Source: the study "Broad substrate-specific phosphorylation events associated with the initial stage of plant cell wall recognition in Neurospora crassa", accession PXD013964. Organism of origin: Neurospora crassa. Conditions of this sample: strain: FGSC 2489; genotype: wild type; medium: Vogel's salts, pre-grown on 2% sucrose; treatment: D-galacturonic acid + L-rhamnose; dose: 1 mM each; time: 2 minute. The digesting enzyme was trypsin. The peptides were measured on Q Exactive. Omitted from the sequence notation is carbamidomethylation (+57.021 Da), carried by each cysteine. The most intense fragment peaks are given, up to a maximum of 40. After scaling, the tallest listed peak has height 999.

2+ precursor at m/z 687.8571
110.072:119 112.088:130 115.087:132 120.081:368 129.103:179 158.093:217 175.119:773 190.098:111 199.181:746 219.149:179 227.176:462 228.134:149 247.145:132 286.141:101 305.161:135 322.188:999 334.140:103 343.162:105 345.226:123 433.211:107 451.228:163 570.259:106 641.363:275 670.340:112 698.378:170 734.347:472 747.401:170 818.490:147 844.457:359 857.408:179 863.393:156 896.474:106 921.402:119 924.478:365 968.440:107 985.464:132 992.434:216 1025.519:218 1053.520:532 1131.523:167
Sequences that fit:
  LLREEGPEEFR - 0.99
Modifications: none
Chemical formula: C60H95N17O20
Monoisotopic mass: 1373.6939 Da
Matched intensity: 64%
Cleavages seen: 8 of 10
Protein: Aspartate--tRNA ligase, cytoplasmic (NCU00915, Q7SFD2)
Position in protein: 440-450
Taxon: Neurospora crassa
Neutral mass: 1373.700 Da
Matched peaks:
112.088,imm R-NH3
120.081,imm F
158.093,y(1)-NH3
175.119,y(1)
199.181,a(2)
227.176,b(2)
305.161,y(2)-NH3
322.188,y(2)
451.228,y(3)
641.363,b(5)
698.378,b(6)
734.347,y(6)
863.393,y(7)
924.478,b(8)
992.434,y(8)
1053.520,b(9)